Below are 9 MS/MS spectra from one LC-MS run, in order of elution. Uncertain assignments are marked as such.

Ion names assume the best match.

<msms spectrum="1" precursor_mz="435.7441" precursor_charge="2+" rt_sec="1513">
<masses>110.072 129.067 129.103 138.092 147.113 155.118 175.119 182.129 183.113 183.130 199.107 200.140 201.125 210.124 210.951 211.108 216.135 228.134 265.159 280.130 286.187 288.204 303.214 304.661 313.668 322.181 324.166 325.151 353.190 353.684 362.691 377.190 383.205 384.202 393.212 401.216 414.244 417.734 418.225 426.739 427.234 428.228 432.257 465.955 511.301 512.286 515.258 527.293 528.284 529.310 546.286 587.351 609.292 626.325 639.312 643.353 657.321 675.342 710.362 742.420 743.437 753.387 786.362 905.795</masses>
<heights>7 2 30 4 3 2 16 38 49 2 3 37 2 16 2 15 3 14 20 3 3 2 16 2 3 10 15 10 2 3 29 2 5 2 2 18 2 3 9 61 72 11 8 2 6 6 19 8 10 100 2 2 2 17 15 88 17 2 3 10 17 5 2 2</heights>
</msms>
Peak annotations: 129.103 [y1-H2O], 147.113 [y1], 200.140 [a2], 210.124 [b2-H2O], 211.108 [b2-NH3], 228.134 [b2], 265.159 [y4^2], 286.187 [y2-NH3], 303.214 [y2], 313.668 [y5-NH3^2], 322.181 [y5^2], 324.166 [b3-H2O], 325.151 [b3-NH3], 353.684 [b6-H2O^2], 362.691 [b6^2], 383.205 [internal-PER], 414.244 [y3-H2O], 426.739 [precursor-H2O^2], 427.234 [precursor-NH3^2], 432.257 [y3], 511.301 [y4-H2O], 512.286 [y4-NH3], 529.310 [y4], 626.325 [y5-NH3], 643.353 [y5], 742.420 [y6]
Peptide call: QVNPERK
How sure: high
Other candidates: -
PTMs: none; Error: +2.0 ppm; Matched intensity: 67%; Observed mass: 869.474 Da

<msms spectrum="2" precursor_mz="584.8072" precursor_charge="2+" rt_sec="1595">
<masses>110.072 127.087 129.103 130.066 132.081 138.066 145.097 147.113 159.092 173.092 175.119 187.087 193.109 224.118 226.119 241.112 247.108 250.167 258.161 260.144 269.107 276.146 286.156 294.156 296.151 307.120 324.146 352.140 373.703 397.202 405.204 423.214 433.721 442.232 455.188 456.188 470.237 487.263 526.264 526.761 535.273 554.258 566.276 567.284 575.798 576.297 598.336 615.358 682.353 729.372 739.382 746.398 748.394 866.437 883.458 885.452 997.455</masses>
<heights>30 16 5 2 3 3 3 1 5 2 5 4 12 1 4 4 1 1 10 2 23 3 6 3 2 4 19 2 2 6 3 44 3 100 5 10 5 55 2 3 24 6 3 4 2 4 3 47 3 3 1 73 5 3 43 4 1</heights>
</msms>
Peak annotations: 110.072 [imm. H], 159.092 [imm. W], 175.119 [y1], 226.119 [internal-PQ], 241.112 [internal-HM-CO], 258.161 [a2], 260.144 [internal-MK], 269.107 [internal-HM], 286.156 [b2], 296.151 [internal-WH-CO], 324.146 [internal-WH], 373.703 [y6^2], 397.202 [internal-HMK], 405.204 [b3-H2O], 423.214 [b3], 433.721 [y7-NH3^2], 442.232 [y7^2], 455.188 [internal-WHM], 470.237 [y4-NH3], 487.263 [y4], 526.264 [y8-H2O^2], 526.761 [y8-NH3^2], 535.273 [y8^2], 554.258 [b4], 575.798 [precursor-H2O^2], 576.297 [precursor-NH3^2], 598.336 [y5-NH3], 615.358 [y5], 682.353 [b5], 729.372 [y6-NH3], 746.398 [y6], 866.437 [y7-NH3], 883.458 [y7]
Peptide call: VWHMKPQSR
How sure: high
Other candidates: -
PTMs: none; Error: +2.3 ppm; Matched intensity: 86%; Observed mass: 1167.600 Da

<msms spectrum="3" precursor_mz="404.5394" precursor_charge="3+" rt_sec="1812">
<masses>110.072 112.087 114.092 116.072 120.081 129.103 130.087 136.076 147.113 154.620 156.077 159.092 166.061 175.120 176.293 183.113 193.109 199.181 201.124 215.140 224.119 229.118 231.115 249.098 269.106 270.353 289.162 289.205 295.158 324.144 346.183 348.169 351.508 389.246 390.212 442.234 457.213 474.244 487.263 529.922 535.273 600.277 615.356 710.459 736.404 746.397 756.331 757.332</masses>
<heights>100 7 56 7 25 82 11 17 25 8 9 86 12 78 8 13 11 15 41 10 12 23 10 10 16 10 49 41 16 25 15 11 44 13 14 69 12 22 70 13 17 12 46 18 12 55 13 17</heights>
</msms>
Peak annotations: 110.072 [imm. H], 112.087 [imm. R-NH3], 159.092 [imm. W], 175.120 [y1], 269.106 [internal-HM], 295.158 [y7^3], 324.144 [internal-WH], 390.212 [y3], 442.234 [y7^2], 487.263 [y4], 535.273 [y8^2], 615.356 [y5], 746.397 [y6]
Peptide call: (+43.01)-VWHMKPQSR
How sure: fairly high
Other candidates: -
PTMs: carbamylation on the N-terminus; Error: -5.4 ppm; Matched intensity: 46%; Observed mass: 1210.596 Da

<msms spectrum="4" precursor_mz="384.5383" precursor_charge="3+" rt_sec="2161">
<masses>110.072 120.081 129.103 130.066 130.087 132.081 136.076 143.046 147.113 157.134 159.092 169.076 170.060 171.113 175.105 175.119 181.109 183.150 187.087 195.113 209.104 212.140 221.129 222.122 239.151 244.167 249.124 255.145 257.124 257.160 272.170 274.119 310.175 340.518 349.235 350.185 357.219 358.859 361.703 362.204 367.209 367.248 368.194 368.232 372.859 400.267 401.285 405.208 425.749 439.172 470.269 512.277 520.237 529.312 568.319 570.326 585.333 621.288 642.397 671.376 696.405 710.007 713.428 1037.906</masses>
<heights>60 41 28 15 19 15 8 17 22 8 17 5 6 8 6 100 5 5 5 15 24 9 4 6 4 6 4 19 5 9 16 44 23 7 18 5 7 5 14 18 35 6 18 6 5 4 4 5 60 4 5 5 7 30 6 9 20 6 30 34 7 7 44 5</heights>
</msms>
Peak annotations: 110.072 [imm. H], 129.103 [y1-H2O], 130.087 [y1-NH3], 147.113 [y1], 159.092 [imm. W], 244.167 [y2], 274.119 [a2], 357.219 [y6^2], 400.267 [y3], 425.749 [y7^2], 439.172 [b3], 470.269 [internal-ALER], 512.277 [y4-NH3], 529.312 [y4], 642.397 [y5], 696.405 [y6-NH3], 713.428 [y6]
Peptide call: DWHALERPK
How sure: high
Other candidates: -
PTMs: none; Error: +4.1 ppm; Matched intensity: 39%; Observed mass: 1150.593 Da

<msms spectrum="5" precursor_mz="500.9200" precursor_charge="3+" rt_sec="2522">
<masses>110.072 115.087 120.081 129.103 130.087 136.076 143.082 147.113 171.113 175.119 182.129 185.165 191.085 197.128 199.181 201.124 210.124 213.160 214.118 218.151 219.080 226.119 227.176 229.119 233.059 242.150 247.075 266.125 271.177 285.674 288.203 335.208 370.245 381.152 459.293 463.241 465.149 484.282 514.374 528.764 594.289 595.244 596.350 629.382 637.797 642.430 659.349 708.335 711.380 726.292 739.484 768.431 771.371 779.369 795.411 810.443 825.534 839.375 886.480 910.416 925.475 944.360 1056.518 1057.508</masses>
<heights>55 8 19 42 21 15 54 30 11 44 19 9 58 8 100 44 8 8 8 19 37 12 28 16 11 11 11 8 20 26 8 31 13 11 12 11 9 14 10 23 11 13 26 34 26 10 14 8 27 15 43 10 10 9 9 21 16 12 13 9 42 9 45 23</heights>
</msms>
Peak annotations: 110.072 [imm. H], 129.103 [y1-H2O], 130.087 [y1-NH3], 147.113 [y1], 199.181 [a2], 201.124 [y2-NH3], 218.151 [y2], 227.176 [b2], 381.152 [internal-DHQ], 459.293 [y4], 463.241 [y8^2], 465.149 [internal-SMMD], 528.764 [y9^2], 596.350 [y5], 637.797 [y11^2], 711.380 [y6], 810.443 [y7], 925.475 [y8], 1056.518 [y9]
Peptide call: ILSMMDVDHQIAK
How sure: fairly high
Other candidates: -
PTMs: none; Error: -6.3 ppm; Matched intensity: 44%; Observed mass: 1499.738 Da

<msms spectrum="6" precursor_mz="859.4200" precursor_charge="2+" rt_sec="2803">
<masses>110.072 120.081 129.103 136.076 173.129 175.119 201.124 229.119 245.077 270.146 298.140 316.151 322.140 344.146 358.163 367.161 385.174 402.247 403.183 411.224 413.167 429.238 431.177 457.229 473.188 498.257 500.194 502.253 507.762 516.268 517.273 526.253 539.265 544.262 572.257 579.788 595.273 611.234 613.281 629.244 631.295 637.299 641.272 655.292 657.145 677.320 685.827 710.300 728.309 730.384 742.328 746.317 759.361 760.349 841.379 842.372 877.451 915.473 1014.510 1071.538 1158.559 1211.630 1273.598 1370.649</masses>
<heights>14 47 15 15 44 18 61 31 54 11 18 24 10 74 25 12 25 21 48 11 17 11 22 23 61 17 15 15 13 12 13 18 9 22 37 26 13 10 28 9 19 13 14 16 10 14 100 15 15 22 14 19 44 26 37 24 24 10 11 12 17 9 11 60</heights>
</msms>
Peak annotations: 110.072 [imm. H], 120.081 [imm. F], 173.129 [a2], 175.119 [y1], 201.124 [b2], 402.247 [y3], 507.762 [y8^2], 517.273 [y4], 579.788 [y10^2], 637.299 [y11^2], 641.272 [internal-PDSGHF], 677.320 [y12-NH3^2], 685.827 [y12^2], 730.384 [y6], 759.361 [y13^2], 841.379 [b8], 877.451 [y7], 1014.510 [y8], 1071.538 [y9], 1158.559 [y10], 1273.598 [y11], 1370.649 [y12]
Peptide call: SIFPDSGHFNVDNIR
How sure: high
Other candidates: -
PTMs: none; Error: +2.0 ppm; Matched intensity: 42%; Observed mass: 1716.825 Da

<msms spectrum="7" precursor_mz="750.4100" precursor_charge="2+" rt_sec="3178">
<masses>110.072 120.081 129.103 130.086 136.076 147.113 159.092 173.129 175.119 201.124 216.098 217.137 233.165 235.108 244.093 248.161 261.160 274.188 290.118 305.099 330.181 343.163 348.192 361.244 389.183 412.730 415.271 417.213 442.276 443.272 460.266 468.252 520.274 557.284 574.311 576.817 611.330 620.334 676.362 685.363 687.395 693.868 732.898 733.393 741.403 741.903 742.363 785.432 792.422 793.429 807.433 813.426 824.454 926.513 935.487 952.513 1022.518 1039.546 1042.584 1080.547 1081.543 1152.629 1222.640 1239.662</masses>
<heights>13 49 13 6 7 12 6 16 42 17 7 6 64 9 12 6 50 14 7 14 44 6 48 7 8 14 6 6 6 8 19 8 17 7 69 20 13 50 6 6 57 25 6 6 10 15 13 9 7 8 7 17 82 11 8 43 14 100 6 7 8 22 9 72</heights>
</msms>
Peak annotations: 110.072 [imm. H], 120.081 [imm. F], 159.092 [imm. W], 173.129 [internal-SL-CO], 175.119 [y1], 201.124 [internal-SL], 216.098 [internal-SQ], 233.165 [a2], 235.108 [internal-FS], 261.160 [b2], 274.188 [y2], 330.181 [b3-H2O], 348.192 [b3], 412.730 [y6^2], 460.266 [y3], 468.252 [y7-NH3^2], 520.274 [y8^2], 557.284 [y4-NH3], 574.311 [y4], 576.817 [y9^2], 611.330 [y10-H2O^2], 620.334 [y10^2], 676.362 [b6], 687.395 [y5], 693.868 [y11^2], 741.403 [precursor-H2O^2], 741.903 [precursor-NH3^2], 785.432 [a7], 807.433 [y6-NH3], 813.426 [b7], 824.454 [y6], 926.513 [b8], 935.487 [y7-NH3], 952.513 [y7], 1022.518 [y8-NH3], 1039.546 [y8], 1152.629 [y9], 1222.640 [y10-NH3], 1239.662 [y10]
Peptide call: LFSLSQHINWVR
How sure: high
Other candidates: -
PTMs: none; Error: +0.6 ppm; Matched intensity: 85%; Observed mass: 1498.805 Da

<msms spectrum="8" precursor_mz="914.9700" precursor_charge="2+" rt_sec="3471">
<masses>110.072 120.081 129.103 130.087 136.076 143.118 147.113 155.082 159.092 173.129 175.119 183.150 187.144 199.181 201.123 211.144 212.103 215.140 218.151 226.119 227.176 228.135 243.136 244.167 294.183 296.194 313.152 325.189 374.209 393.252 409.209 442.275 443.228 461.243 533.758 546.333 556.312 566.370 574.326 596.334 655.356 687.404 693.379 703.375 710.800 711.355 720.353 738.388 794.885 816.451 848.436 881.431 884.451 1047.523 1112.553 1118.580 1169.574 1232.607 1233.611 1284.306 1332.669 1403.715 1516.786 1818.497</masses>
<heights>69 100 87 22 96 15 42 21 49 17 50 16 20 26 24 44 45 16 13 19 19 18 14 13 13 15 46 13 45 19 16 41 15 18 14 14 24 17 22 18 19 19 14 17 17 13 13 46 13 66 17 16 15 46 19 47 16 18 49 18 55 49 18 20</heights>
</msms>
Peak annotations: 129.103 [y1-H2O], 130.087 [y1-NH3], 147.113 [y1], 201.123 [y2-NH3], 212.103 [b2], 218.151 [y2], 313.152 [b3], 409.209 [b4-NH3], 596.334 [b6], 848.436 [y8], 1047.523 [y10], 1118.580 [y11], 1233.611 [y12], 1332.669 [y13], 1403.715 [y14], 1516.786 [y15]
Peptide call: PNTLAVN(+0.98)AAQDSTDLVAK
How sure: high
Other candidates: -
PTMs: deamidation on N7; Error: +2.2 ppm; Matched intensity: 32%; Observed mass: 1827.925 Da

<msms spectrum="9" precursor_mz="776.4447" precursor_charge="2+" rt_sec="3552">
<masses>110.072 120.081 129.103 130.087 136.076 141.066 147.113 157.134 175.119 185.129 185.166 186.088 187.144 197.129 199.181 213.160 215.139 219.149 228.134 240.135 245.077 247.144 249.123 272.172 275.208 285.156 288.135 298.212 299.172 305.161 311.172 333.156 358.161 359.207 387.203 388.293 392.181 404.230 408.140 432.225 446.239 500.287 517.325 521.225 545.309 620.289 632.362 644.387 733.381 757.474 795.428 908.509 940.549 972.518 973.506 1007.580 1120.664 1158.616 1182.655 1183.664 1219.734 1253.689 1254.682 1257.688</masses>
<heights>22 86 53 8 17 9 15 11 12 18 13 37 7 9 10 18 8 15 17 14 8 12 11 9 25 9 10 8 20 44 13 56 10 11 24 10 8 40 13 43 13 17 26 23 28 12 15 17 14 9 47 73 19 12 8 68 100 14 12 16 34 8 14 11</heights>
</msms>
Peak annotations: 120.081 [imm. F], 129.103 [y1-H2O], 130.087 [y1-NH3], 136.076 [imm. Y], 147.113 [y1], 185.166 [internal-VL-CO], 186.088 [b3], 213.160 [internal-VL], 219.149 [internal-FV-CO], 245.077 [internal-DE], 247.144 [internal-FV], 275.208 [y2], 305.161 [a4], 333.156 [b4], 358.161 [internal-DEL], 388.293 [y3], 392.181 [internal-LYD], 404.230 [a5], 408.140 [internal-YDE], 432.225 [b5], 521.225 [internal-LYDE], 545.309 [b6], 632.362 [y5], 795.428 [y6], 908.509 [y7], 1007.580 [y8], 1120.664 [y9], 1219.734 [y10]
Peptide call: GGAFVLVLYDELKK
How sure: low
Other candidates: GGAFVLVLYDEIKK (low)
Observed mass: 1550.875 Da

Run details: This sample is of Homo sapiens origin. Ions fragmented via HCD.